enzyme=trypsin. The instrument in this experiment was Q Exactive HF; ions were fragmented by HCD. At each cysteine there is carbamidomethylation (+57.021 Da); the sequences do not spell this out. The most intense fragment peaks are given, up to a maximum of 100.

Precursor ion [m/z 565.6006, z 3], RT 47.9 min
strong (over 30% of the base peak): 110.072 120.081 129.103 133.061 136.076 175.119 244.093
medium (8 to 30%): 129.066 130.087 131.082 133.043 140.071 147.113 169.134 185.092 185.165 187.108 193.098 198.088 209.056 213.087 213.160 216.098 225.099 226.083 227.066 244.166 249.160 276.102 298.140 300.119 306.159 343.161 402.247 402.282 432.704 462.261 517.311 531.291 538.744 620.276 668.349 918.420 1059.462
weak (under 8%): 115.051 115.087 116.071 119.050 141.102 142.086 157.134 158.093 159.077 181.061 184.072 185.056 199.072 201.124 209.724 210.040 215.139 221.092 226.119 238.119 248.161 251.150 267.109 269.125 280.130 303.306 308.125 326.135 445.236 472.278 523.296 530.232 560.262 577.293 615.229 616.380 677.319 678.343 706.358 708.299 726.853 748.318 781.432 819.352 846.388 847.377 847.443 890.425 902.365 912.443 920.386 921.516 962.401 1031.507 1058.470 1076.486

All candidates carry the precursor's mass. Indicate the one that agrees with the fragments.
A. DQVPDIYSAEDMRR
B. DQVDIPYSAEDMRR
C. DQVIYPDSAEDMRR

The answer is DQVIYPDSAEDMRR, option C. Matches among the b and y ions: 7 for A, 7 for B and 10 for C.

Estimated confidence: high, 99%
Fragment annotation:
175.119,y1
462.261,y3
577.293,y4
432.704,y7 2+
1076.486,y9
538.744,y9 2+
620.276,y10 2+
244.093,b2
343.161,b3
918.420,b8
158.093,y1-NH3
445.236,y3-NH3
560.262,y4-NH3
846.388,y7-H2O
847.377,y7-NH3
962.401,y8-NH3
1058.470,y9-H2O
1059.462,y9-NH3
530.232,y9-NH3 2+
226.083,b2-H2O
227.066,b2-NH3
326.135,b3-NH3
216.098,a2
890.425,a8
300.119,int PDS
615.229,int PDSAED
136.076,imm Y